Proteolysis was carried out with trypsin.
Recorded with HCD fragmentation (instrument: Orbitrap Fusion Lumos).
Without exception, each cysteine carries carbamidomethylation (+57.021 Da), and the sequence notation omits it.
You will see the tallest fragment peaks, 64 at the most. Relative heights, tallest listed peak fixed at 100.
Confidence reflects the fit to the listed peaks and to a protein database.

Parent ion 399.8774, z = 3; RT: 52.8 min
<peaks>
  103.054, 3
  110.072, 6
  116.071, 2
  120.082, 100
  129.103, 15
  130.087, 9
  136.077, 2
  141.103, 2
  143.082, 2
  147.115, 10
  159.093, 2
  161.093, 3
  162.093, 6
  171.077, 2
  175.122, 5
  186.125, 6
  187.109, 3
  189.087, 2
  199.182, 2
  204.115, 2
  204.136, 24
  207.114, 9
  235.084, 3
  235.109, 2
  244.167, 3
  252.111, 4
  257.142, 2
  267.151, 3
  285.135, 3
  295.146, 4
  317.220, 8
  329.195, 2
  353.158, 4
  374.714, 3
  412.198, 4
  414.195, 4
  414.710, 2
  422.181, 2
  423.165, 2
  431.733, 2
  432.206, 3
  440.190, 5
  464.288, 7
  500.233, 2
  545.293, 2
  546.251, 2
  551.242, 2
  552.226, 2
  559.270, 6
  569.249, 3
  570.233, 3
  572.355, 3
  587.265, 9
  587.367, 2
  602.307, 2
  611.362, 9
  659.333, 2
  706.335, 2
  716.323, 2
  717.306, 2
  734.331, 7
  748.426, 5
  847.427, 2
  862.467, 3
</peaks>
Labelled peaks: immonium H at 110.072; immonium F at 120.082; y1-H2O at 129.103; y1-NH3 at 130.087; y1 at 147.115; internal ST-CO at 161.093; internal ST-H2O at 171.077; y2-H2O at 186.125; y2-NH3 at 187.109; internal ST at 189.087; y2 at 204.136; a2 at 207.114; b2 at 235.109; internal NH at 252.111; internal FF-CO at 267.151; b5-H2O++ at 285.135; internal FF at 295.146; y3 at 317.220; internal TNH at 353.158; y6++ at 374.714; y7++ at 431.733; b7-H2O++ at 432.206; internal STNH at 440.190; y4 at 464.288; internal TNHF at 500.233; internal HFFL at 545.293; internal NHFF at 546.251; a5 at 559.270; b5-H2O at 569.249; b5-NH3 at 570.233; b5 at 587.265; y5 at 611.362; a6 at 706.335; b6-H2O at 716.323; b6-NH3 at 717.306; b6 at 734.331; y6 at 748.426; y7 at 862.467
Sequence: FSTNHFFLGK
Certainty: 0.99
Competing matches: none in contention
Mods: none; Formula: C58H80N14O14; Monoisotopic mass: 1196.5978 Da; Precursor error: +10.4 ppm; Cleavages seen: 8 of 9; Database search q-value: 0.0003; Precursor neutral mass: 1196.610 Da; Residues the ladder does not order: F1-S2